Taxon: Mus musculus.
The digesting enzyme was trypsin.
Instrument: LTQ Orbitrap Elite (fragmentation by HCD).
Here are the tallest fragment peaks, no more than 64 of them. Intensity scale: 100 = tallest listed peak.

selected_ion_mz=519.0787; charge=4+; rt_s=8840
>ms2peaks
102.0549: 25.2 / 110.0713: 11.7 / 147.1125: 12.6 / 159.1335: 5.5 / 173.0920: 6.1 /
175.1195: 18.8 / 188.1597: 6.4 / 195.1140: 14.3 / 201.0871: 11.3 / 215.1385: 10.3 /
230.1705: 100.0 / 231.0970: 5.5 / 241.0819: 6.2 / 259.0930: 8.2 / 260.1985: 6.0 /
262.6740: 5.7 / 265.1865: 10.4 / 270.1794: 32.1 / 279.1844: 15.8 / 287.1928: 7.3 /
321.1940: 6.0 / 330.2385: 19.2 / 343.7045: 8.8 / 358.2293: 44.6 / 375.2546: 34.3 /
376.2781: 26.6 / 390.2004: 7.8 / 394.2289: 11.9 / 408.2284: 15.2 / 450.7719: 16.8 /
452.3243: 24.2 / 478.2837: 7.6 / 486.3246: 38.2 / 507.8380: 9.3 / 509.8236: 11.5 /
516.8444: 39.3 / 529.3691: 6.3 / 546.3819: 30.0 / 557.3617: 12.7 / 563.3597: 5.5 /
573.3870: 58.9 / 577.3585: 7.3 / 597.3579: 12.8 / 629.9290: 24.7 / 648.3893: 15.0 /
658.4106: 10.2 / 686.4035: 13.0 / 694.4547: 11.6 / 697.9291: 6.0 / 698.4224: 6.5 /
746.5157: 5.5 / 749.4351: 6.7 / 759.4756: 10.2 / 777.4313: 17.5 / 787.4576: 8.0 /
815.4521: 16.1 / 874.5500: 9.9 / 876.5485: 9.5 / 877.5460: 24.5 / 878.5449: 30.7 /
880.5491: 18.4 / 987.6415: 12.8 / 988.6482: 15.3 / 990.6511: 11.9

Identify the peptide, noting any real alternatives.
GAK[+229.1629]AEEILEK[+229.1629]GLK[+229.1629]
Match confidence: 99%

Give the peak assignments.
230.1705 cleaved tag, 573.3870 y6^2, 516.8444 y5^2, 486.3246 b3, 270.1794 b4-H2O^2, 546.3819 y3, 376.2781 y1, 102.0549 immonium E, 629.9290 y7^2, 452.3243 y4^2, 815.4521 b6, 279.1844 b4^2, 408.2284 b6^2, 686.4035 b5, 557.3617 b4, 694.4547 y8^2, 658.4106 a5, 507.8380 y5-H2O^2, 343.7045 b5^2, 787.4576 a6, 529.3691 a4

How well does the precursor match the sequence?
The deviation from the calculated m/z of 519.0776 is +2.1 ppm.